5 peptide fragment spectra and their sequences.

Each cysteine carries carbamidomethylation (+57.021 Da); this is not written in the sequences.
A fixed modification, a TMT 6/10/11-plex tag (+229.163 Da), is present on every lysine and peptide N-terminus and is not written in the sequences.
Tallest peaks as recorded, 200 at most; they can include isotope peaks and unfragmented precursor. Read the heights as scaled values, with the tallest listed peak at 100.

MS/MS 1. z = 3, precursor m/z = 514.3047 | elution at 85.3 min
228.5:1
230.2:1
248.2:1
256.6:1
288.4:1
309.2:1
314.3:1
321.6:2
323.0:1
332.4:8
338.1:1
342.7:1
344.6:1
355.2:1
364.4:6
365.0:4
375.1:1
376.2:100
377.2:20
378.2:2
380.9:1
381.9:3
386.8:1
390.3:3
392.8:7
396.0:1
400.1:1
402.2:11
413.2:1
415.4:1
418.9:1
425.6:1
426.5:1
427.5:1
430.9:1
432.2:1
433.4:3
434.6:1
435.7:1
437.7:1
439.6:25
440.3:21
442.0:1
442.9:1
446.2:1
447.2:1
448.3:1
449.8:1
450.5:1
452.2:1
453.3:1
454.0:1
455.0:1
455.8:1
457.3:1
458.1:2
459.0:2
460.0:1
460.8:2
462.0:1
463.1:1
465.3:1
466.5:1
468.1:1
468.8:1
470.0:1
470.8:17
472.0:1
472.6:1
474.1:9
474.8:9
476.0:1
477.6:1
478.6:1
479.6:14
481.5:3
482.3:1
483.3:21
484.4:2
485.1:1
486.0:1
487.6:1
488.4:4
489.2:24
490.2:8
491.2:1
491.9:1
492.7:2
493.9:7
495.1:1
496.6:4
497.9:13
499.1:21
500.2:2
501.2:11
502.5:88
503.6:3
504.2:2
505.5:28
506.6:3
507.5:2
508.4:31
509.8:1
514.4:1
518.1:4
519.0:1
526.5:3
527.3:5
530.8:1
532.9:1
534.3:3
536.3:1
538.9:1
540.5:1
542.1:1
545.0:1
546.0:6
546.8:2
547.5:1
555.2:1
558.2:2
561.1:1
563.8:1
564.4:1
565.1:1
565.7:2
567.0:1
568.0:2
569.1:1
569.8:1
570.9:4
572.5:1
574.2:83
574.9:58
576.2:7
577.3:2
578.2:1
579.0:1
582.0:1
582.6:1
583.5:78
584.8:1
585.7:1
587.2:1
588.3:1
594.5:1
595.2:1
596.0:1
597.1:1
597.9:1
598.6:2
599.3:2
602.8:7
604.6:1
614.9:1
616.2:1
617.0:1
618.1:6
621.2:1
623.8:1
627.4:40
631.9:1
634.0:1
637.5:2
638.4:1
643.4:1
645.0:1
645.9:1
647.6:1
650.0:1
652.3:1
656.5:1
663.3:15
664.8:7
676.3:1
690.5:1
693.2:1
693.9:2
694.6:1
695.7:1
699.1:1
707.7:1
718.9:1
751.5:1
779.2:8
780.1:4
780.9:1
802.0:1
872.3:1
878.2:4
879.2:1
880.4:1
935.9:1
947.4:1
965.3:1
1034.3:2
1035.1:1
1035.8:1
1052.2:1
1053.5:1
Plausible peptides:
1) AVSEYVSSIK (0.99)
Modifications: only the fixed ones
Matched intensity: 44%
Source protein: Constitutive coactivator of PPAR-gamma-like protein 2 (Fam120c, Q8C3F2)
Taxon: Mus musculus
Matched peaks: [(376.2, "y1"), (574.2, "b9-H2O 2+"), (583.5, "b9 2+"), (508.4, "precursor-H2O 3+"), (439.6, "b6 2+"), (489.2, "y2"), (483.3, "b7 2+"), (377.2, "y1 13C"), (663.3, "y4"), (474.1, "b7-H2O 2+"), (332.4, "y4 2+"), (490.2, "y2 13C"), (779.2, "b5"), (576.2, "y3"), (780.1, "b5 13C"), (878.2, "b6"), (577.3, "y3 13C"), (879.2, "b6 13C")]

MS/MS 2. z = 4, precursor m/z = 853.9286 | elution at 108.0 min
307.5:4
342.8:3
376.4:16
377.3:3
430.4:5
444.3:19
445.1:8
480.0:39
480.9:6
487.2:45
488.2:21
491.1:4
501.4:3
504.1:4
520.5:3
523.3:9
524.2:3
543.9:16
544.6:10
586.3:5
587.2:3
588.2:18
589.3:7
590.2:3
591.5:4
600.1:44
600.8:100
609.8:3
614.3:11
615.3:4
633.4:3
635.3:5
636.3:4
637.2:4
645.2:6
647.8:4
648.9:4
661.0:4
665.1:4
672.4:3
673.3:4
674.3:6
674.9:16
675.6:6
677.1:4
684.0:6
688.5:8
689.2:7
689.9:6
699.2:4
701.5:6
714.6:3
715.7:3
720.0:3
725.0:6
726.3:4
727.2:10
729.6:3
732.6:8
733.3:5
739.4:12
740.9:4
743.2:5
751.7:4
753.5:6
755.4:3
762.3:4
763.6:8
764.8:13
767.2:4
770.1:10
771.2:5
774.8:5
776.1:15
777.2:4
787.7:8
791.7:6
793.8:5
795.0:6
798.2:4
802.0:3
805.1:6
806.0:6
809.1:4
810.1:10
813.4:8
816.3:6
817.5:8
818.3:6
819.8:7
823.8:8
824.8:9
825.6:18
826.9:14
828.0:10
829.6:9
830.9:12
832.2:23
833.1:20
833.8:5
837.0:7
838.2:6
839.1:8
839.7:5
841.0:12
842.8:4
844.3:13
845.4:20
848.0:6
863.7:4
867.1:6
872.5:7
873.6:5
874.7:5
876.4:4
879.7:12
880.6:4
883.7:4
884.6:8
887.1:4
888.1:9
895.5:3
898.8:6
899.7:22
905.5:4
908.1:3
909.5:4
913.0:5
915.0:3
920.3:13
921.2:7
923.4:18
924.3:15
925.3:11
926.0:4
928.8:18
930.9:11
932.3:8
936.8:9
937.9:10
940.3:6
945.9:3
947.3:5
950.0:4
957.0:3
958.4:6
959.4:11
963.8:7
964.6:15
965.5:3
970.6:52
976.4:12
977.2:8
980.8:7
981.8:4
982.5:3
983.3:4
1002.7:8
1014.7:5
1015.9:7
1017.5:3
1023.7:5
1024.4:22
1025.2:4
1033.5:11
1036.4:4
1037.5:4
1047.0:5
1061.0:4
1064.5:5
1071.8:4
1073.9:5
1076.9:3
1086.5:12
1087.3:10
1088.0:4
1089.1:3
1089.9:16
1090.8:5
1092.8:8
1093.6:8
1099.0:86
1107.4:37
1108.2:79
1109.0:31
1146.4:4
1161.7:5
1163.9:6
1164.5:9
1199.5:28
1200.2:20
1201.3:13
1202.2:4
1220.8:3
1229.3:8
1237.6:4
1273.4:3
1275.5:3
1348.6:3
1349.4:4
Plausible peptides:
1) TVAISDAAQLPQDYCTTPGGTLFSTTPGGTR (0.90)
Modifications: only the fixed ones
Matched intensity: 16%
Source protein: Eukaryotic translation initiation factor 4E-binding protein 2 (Eif4ebp2, P70445)
Taxon: Mus musculus
Matched peaks: [(487.2, "y5"), (480.0, "b8 2+"), (1107.4, "y21 2+"), (1199.5, "b10"), (588.2, "y6"), (923.4, "y9"), (674.9, "y14 2+"), (776.1, "y16 2+ or y8"), (1086.5, "b9"), (614.3, "b4"), (937.9, "y18 2+"), (1087.3, "b9 13C"), (689.2, "y7"), (589.3, "y6 13C"), (816.3, "b6"), (701.5, "b5"), (958.4, "b8"), (1036.4, "y10"), (615.3, "b4 13C"), (1348.6, "y14")]

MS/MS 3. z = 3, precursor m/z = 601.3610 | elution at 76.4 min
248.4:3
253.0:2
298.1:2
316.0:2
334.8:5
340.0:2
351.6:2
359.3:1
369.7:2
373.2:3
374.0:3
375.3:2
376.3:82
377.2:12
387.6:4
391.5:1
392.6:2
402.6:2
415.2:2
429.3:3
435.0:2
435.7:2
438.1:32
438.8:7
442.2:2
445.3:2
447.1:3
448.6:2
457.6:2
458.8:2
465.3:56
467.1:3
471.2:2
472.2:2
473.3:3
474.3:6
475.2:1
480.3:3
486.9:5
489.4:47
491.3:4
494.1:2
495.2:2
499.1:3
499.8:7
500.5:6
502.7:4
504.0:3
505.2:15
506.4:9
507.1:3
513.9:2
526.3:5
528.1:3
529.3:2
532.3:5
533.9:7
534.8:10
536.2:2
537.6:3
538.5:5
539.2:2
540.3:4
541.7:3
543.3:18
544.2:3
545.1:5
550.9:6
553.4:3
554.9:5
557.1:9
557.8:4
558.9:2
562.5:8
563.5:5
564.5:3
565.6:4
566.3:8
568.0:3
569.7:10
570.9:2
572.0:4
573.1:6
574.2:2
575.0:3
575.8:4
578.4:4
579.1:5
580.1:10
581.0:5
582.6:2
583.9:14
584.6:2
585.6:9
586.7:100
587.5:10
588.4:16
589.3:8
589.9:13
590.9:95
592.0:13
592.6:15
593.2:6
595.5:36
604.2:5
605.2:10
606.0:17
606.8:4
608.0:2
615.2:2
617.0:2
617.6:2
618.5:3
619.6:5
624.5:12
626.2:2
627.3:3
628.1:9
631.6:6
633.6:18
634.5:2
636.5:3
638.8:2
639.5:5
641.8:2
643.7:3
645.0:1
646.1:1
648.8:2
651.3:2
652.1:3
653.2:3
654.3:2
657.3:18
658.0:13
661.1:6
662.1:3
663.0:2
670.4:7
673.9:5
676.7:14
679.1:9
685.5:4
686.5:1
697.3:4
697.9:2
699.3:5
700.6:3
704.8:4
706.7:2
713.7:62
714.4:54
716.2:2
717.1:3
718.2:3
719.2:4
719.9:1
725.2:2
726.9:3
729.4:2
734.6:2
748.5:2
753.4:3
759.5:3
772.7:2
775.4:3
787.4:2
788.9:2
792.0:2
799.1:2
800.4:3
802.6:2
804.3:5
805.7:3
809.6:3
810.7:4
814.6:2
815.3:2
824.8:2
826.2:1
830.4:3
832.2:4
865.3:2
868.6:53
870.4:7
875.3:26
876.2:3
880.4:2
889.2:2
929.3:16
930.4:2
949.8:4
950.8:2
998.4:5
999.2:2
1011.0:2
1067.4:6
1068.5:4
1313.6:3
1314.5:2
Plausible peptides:
1) IVIENAESIDLK (0.99)
Modifications: only the fixed ones
Matched intensity: 26%
Source protein: Ral GTPase-activating protein subunit alpha-1 (Ralgapa1, Q6GYP7)
Taxon: Mus musculus
Matched peaks: [(590.9, "b9-H2O 2+"), (376.3, "y1"), (713.7, "b11 2+"), (489.4, "y2"), (595.5, "precursor-H2O 3+"), (657.3, "b10 2+"), (543.3, "b8 2+"), (377.2, "y1 13C"), (624.5, "y9 2+"), (1313.6, "b10"), (1314.5, "b10 13C")]

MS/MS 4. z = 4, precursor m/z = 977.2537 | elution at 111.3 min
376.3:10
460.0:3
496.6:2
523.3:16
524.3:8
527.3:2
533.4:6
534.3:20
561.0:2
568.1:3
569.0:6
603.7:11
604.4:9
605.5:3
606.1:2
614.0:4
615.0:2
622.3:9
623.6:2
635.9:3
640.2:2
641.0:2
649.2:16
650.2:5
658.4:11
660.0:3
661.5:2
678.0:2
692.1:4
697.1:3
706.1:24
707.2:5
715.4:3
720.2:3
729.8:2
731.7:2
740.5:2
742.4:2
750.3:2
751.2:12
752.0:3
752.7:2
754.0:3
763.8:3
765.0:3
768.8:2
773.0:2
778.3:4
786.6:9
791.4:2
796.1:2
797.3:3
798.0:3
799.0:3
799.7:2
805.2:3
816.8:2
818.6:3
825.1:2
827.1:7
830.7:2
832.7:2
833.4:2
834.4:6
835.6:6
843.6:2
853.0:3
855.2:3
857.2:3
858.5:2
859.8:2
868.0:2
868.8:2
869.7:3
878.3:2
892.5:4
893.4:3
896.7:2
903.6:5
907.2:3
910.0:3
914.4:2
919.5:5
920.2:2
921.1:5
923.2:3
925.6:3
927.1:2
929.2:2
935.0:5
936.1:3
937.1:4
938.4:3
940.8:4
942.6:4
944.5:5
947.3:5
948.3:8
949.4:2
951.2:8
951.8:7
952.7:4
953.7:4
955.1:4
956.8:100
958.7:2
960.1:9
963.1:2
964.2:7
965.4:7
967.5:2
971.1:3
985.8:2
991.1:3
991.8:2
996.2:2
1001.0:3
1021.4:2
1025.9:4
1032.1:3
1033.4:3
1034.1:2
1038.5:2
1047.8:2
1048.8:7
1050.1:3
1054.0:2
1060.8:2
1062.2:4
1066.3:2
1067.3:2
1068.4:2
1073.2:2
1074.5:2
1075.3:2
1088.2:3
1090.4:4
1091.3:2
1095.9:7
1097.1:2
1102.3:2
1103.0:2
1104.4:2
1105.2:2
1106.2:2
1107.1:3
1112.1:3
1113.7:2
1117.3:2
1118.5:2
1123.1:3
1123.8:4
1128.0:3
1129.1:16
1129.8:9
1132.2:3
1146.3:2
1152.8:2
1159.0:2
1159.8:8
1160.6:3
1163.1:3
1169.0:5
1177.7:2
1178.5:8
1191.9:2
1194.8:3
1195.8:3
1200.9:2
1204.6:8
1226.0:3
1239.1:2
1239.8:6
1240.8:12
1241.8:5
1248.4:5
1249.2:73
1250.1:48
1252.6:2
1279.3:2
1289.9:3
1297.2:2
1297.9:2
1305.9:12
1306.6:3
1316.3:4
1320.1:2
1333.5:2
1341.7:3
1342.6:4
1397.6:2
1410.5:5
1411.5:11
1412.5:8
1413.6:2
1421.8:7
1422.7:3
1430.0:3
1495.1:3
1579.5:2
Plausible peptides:
1) NQSVFNFCAIPQVMAIATLAACYNNQQVFK (0.90)
Modifications: only the fixed ones
Matched intensity: 10%
Matched peaks: [(649.2, "b9 2+"), (523.3, "y2"), (751.2, "y10 2+"), (658.4, "b4"), (376.3, "y1"), (622.3, "y3"), (786.6, "y11 2+"), (960.1, "b15-H2O 2+"), (919.5, "b6")]

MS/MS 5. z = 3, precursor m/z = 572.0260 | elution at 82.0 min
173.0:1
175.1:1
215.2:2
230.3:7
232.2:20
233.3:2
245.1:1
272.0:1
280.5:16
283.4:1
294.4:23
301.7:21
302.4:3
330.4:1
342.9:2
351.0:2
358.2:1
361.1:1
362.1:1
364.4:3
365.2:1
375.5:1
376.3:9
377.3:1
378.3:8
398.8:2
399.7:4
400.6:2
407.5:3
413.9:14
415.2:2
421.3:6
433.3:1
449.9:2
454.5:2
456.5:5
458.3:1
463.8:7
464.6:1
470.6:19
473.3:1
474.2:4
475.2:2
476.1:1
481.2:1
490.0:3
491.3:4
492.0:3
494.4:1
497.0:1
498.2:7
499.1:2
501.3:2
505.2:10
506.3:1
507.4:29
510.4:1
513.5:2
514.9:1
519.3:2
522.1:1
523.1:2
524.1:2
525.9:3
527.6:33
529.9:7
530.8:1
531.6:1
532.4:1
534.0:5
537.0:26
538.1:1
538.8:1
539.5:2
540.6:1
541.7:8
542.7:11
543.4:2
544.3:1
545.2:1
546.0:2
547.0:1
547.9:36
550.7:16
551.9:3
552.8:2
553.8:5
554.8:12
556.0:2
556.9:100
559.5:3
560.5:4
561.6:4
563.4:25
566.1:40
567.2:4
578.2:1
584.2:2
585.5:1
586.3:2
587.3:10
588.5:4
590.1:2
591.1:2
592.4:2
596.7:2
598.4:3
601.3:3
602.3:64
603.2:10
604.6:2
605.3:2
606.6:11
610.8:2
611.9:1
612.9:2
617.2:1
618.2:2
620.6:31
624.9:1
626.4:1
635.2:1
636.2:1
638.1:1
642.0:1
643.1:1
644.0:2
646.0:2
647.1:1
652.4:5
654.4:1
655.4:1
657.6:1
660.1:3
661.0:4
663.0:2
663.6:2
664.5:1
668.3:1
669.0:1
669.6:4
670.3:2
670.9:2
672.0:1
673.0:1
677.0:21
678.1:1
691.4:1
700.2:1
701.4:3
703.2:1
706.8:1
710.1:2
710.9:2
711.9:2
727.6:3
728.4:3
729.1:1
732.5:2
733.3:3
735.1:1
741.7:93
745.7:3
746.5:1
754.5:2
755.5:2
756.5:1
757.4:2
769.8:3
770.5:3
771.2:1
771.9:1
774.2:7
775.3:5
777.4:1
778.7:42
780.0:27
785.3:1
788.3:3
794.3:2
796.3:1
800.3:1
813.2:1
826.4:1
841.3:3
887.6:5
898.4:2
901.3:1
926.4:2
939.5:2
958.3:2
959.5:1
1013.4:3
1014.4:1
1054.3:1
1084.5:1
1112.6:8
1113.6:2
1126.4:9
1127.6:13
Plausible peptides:
1) RLNSLLSVPEK (0.98)
Modifications: only the fixed ones
Matched intensity: 29%
Source protein: C1GALT1-specific chaperone 1 (C1galt1c1, Q9JMG2)
Taxon: Mus musculus
Matched peaks: [(556.9, "b8 2+"), (602.3, "y3"), (566.1, "precursor-H2O 3+"), (547.9, "b8-H2O 2+"), (507.4, "b7 2+"), (301.7, "y3 2+"), (505.2, "y2"), (603.2, "y3 13C"), (376.3, "y1"), (1112.6, "b8"), (463.8, "b6 2+"), (701.4, "y4"), (1113.6, "b8 13C"), (377.3, "y1 13C"), (506.3, "y2 13C")]

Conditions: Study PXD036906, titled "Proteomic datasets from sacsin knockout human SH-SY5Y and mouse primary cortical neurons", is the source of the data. Organism(s): Mus musculus. enzyme=trypsin. Fragmentation technique: CID. Fragment masses are of low resolution, good to about 0.5 m/z.